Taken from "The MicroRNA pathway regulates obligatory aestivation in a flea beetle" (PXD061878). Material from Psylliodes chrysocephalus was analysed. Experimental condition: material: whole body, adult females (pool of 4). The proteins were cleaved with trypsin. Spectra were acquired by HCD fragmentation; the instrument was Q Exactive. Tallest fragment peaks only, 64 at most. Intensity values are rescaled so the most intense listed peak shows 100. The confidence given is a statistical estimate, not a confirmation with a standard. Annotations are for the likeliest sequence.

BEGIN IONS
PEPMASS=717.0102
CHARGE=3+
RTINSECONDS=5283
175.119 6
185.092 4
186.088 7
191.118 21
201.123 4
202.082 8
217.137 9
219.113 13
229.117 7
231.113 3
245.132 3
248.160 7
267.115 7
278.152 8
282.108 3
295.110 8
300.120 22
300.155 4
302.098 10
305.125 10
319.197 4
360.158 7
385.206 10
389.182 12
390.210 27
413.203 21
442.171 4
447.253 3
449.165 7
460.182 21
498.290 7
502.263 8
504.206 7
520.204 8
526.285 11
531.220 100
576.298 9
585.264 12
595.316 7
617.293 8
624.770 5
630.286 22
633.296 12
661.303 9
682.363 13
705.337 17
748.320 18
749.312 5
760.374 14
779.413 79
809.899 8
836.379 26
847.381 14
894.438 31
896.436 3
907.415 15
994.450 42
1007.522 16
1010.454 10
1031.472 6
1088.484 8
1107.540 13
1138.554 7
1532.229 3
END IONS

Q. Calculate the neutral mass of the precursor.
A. 2148.009 Da, i.e. (m/z − 1.00728) × 3.

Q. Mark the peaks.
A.
248.160  y2 +TK
319.197  y3 +A
447.253  y4 +Q
576.298  y5 +E
705.337  y6 +E
836.379  y7 +M
907.415  y8 +A
994.450  y9 +S
1107.540  y10 +L
760.374  y14 2+
809.899  y15 2+ +V
460.182  b4
531.220  b5 +A
630.286  b6 +V
442.171  b4-H2O
231.113  a2
282.108  int PSD-H2O
300.120  int PSD
413.203  int PSDL
526.285  int PSDLL

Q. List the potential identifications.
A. [Gln->pyro-Glu]-QFSNAVPSDLLSAMEEQATK [0.99]

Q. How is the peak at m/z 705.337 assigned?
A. m/z 705.337 is identified as y6, representing the last 6 residues (EEQATK), charge 1+.